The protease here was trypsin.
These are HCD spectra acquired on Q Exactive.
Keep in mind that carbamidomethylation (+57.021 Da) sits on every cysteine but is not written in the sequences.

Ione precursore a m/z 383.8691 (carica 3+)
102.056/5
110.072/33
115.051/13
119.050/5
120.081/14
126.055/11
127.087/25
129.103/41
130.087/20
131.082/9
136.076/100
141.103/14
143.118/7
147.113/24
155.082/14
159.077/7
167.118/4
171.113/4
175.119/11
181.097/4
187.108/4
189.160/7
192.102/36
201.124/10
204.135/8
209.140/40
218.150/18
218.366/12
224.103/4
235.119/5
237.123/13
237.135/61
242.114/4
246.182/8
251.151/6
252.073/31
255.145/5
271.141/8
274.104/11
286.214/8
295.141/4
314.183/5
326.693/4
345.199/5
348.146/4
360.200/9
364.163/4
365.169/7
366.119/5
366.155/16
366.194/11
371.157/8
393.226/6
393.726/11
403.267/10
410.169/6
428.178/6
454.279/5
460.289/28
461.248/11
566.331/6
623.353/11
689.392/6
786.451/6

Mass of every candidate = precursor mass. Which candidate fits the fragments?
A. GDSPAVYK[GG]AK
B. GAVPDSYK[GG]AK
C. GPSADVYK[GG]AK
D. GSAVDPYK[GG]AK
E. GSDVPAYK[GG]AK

It is C, GPSADVYK[GG]AK. b and y ions that find a matching peak: 5 for A, 4 for B, 7 for C, 4 for D and 4 for E.

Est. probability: 99%
Fragment assignments:
| m/z | ion |
|---|---|
| 136.076 | imm(Y) |
| 129.103 | y1-H2O |
| 460.289 | y3 |
| 127.087 | a2 |
| 147.113 | y1 |
| 130.087 | y1-NH3 |
| 218.150 | y2 |
| 155.082 | b2 |
| 623.353 | y4 |
| 274.104 | internal SAD |
| 201.124 | y2-NH3 |
| 371.157 | internal PSAD |
| 428.178 | b5 |
| 410.169 | b5-H2O |
| 242.114 | b3 |
| 224.103 | b3-H2O |
| 295.141 | b4-H2O |